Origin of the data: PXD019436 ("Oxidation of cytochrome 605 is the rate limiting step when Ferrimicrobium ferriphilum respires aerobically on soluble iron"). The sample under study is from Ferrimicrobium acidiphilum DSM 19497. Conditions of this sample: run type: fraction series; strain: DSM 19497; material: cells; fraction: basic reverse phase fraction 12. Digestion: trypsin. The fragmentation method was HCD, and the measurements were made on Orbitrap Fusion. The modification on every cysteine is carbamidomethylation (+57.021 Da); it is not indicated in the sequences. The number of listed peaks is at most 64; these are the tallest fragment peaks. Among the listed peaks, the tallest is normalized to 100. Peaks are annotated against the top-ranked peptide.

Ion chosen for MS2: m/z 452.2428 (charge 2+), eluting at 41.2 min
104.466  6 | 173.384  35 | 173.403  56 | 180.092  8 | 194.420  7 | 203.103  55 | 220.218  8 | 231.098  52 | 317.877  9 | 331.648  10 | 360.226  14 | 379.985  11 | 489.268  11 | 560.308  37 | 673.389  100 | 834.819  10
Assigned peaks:
360.226  y4
489.268  y5
560.308  y6
673.389  y7
231.098  b2
203.103  a2
Proposed peptide: TELAEAAAK
Confidence: 0.99
Alternatives: none close
Mods: none
Theoretical neutral mass: 902.4709 Da
Error: +0.1 ppm
Matched intensity: 63%
Backbone bonds with an ion: 4 of 8
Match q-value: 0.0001
Protein: L-lysine--8-amino-7-oxononanoate transaminase (bioK1, A0A0D8FYE0)
Protein positions: 65-73
Species: Ferrimicrobium acidiphilum
Neutral mass: 902.471 Da